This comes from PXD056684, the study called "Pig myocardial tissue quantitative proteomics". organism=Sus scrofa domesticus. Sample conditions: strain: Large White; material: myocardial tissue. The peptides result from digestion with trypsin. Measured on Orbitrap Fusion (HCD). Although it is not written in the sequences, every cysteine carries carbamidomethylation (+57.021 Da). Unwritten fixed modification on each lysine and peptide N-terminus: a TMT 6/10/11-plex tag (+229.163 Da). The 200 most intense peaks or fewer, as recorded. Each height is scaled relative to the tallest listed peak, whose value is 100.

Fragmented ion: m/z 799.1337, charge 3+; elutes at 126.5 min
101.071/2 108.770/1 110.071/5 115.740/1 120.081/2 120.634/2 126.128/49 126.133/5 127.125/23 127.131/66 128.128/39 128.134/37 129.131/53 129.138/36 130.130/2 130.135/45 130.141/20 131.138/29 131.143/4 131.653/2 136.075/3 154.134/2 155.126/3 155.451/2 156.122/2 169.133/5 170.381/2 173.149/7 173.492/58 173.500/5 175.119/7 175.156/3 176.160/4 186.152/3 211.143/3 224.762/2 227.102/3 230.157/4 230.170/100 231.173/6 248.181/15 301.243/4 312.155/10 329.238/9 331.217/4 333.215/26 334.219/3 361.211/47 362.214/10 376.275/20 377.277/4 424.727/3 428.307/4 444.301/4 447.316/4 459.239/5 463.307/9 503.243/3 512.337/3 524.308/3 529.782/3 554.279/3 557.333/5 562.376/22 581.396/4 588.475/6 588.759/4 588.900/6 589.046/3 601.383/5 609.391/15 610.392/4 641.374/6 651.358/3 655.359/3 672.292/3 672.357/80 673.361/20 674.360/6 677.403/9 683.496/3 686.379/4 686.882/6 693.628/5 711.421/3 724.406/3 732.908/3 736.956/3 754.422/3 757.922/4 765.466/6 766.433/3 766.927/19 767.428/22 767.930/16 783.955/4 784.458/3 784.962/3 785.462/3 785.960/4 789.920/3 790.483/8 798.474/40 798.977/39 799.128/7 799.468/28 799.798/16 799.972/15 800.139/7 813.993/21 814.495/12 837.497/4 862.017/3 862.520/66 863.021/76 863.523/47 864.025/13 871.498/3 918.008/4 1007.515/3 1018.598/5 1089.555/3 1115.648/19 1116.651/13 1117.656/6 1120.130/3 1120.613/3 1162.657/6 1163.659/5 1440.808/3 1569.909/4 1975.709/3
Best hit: MPVDPPGKPEVIDVSK
Confidence: firm
Modified residues: only the fixed ones | Theoretical neutral mass: 2394.3801 Da | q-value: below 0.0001 | Precursor neutral mass: 2394.379 Da | Order not shown by the fragments: P2-V3, E10-V11
Marked peaks: y1 = 376.28, y2 = 463.31, y3 = 562.38, y4 = 677.40, y5 = 790.48, y7 = 1018.60, y8 = 1115.65, y9^2 = 736.96, y10^2 = 765.47, y11^2 = 813.99, y12^2 = 862.52, b1 = 361.21, b3 = 557.33, b4 = 672.36, a1 = 333.22, precursor^3 = 799.13, int. PE = 227.10, int. PVD = 312.16, int. PGK = 512.34, int. PEVID = 554.28, int. PPGK = 609.39, int. PGKPEV = 837.50, intact tag = 230.17, reporter ion = 126.13, reporter ion = 126.13, reporter ion = 127.13, reporter ion = 127.13, reporter ion = 128.13, reporter ion = 128.13, reporter ion = 129.13, reporter ion = 129.14, reporter ion = 130.13, reporter ion = 130.14, reporter ion = 130.14, reporter ion = 131.14, reporter ion = 131.14, intact tag M+1 = 231.17, a1 M+1 = 334.22, b1 M+1 = 362.21, y1 M+1 = 377.28, int. PPGK M+1 = 610.39, b4 M+1 = 673.36, b4 M+2 = 674.36, y11^2 M+1 = 814.50, y12^2 M+1 = 863.02, y12^2 M+2 = 863.52, y12^2 M+3 = 864.03, y8 M+1 = 1116.65, y8 M+2 = 1117.66